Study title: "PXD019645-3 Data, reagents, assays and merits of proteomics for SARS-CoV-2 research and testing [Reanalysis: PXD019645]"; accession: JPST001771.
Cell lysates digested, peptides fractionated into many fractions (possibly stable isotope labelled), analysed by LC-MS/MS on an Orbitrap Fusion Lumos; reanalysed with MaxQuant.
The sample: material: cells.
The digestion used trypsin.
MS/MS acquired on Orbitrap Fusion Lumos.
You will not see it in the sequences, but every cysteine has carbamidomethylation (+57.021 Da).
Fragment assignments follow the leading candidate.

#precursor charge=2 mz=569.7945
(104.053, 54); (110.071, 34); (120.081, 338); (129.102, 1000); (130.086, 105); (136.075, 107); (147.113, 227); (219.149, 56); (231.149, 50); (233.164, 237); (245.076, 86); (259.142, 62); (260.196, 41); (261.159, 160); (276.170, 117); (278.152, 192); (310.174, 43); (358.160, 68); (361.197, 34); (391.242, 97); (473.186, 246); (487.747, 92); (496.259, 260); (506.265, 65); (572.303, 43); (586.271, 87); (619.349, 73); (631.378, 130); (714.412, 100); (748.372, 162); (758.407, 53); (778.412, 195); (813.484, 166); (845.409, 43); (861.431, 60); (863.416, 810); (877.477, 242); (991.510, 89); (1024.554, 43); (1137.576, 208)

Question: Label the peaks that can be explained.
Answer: y_1 +K (147.113); y_2 +M (278.152); y_4 +DI (506.265); y_5 +L (619.349); y_5++ (310.174); y_7 +DE (863.416); y_8 +K (991.510); y_8++ (496.259); b_2 +FK (276.170); b_7 (861.431); y_1-H2O (129.102); y_1-NH3 (130.086); y_7-H2O (845.409); y_8-NH3++ (487.747); b_2-NH3 (259.142); int(DE) (245.076); int(DEL) (358.160); int(DELD) (473.186); Imm-M (104.053); Imm-F (120.081)

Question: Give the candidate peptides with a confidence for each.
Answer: FKDELDIMK
Match probability: 0.99
Lower-ranked matches: none close

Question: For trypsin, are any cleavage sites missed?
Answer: Missed after K2; count 1.

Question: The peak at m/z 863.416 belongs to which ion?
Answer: Peak m/z 863.416 -> y_7: the last 7 residues (DELDIMK), charge 1+.

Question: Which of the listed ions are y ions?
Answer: y1, y2, y4, y5, y7 and y8.